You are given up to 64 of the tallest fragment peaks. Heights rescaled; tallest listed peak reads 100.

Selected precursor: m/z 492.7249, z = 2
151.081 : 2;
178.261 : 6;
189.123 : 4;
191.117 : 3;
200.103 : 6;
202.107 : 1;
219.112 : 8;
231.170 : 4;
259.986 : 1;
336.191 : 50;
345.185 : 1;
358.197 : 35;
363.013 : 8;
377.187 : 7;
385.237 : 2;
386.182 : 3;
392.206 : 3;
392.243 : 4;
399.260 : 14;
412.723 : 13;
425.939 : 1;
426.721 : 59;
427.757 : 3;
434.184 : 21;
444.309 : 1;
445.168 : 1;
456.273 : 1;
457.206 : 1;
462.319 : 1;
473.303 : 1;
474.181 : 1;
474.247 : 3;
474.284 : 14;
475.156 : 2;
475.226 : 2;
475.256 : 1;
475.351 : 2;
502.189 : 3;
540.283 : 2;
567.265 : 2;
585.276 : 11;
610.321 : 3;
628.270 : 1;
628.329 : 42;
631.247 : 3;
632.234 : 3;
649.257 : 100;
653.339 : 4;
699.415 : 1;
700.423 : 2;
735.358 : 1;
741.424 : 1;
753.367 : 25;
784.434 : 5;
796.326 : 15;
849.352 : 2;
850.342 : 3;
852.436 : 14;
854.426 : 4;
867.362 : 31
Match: SQNDGFFAV
Confidence in the match: almost certain
Intensity explained: 38% | Cleavages seen: 5 of 8 | Stretches of unproven order: S1-D4
Matched peaks:
151.081 : 2 ?;
178.261 : 6 ?;
189.123 : 4 y2;
191.117 : 3 ?;
200.103 : 6 ?;
202.107 : 1 ?;
219.112 : 8 ?;
231.170 : 4 ?;
259.986 : 1 ?;
336.191 : 50 y3;
345.185 : 1 ?;
358.197 : 35 ?;
363.013 : 8 ?;
377.187 : 7 ?;
385.237 : 2 ?;
386.182 : 3 ?;
392.206 : 3 ?;
392.243 : 4 ?;
399.260 : 14 ?;
412.723 : 13 ?;
425.939 : 1 ?;
426.721 : 59 ?;
427.757 : 3 ?;
434.184 : 21 ?;
444.309 : 1 ?;
445.168 : 1 b4;
456.273 : 1 ?;
457.206 : 1 ?;
462.319 : 1 ?;
473.303 : 1 ?;
474.181 : 1 ?;
474.247 : 3 ?;
474.284 : 14 ?;
475.156 : 2 ?;
475.226 : 2 ?;
475.256 : 1 ?;
475.351 : 2 ?;
502.189 : 3 b5;
540.283 : 2 y5;
567.265 : 2 ?;
585.276 : 11 ?;
610.321 : 3 ?;
628.270 : 1 ?;
628.329 : 42 ?;
631.247 : 3 b6-H2O;
632.234 : 3 b6-NH3;
649.257 : 100 b6;
653.339 : 4 ?;
699.415 : 1 ?;
700.423 : 2 ?;
735.358 : 1 ?;
741.424 : 1 ?;
753.367 : 25 ?;
784.434 : 5 ?;
796.326 : 15 b7;
849.352 : 2 b8-H2O;
850.342 : 3 b8-NH3;
852.436 : 14 ?;
854.426 : 4 ?;
867.362 : 31 b8

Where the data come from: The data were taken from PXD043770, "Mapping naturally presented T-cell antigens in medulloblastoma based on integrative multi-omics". The analysed material came from Homo sapiens. Recorded for this sample: material: brain tumor tissue; clinical group: medulloblastoma; extract: HLA class I immunoprecipitation (W6/32). No protease step here; the peptides were measured undigested. Peptides were fragmented with CID and the spectra were recorded on Orbitrap Fusion Lumos.